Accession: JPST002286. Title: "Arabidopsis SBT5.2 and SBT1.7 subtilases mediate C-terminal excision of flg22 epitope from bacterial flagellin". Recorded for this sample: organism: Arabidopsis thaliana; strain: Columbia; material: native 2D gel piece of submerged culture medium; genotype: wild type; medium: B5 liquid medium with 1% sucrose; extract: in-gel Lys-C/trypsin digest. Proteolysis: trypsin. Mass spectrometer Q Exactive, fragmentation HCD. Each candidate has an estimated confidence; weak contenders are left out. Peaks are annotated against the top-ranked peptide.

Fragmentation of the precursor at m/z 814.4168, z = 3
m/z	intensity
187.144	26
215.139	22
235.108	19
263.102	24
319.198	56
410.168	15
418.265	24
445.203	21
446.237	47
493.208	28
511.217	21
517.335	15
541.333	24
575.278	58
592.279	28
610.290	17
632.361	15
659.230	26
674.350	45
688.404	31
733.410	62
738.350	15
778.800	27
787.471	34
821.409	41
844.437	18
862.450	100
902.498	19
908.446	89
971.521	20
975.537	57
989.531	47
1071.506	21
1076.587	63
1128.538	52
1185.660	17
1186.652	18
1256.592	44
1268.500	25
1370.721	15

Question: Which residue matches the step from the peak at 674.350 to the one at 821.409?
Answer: The distance between the peaks is 147.059, which fits the residue mass of phenylalanine (F), 147.068.

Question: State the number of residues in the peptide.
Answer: The peptide is 23 residues long.

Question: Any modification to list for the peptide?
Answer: No, there is none to report.

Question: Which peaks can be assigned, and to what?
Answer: y4 446.24; y5 575.28; y6 674.35; y7 821.41; y8 908.45; y9 1071.51; y10 1128.54; y12 1256.59; b5 541.33; b6 688.40; b7 787.47; b8 902.50; b9 989.53; b11 1185.66; b14 1370.72; b9-H2O 971.52; internal SF 235.11; b11 isotope 1186.65

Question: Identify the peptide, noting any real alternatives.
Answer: KADLLFVDSPVGAGYSFVEGNQK (99%)
Probable co-eluting peptide: FDFTVQNDGEDVTLETDVVTAK [z=3] - b2 263.10; y3 319.20; b3 410.17; y4 418.27; b4 511.22; y5 517.34; b5 610.29; y6 632.36; y7 733.41; b6 738.35; y8 862.45; y9 975.54; y10 1076.59; b11 1268.50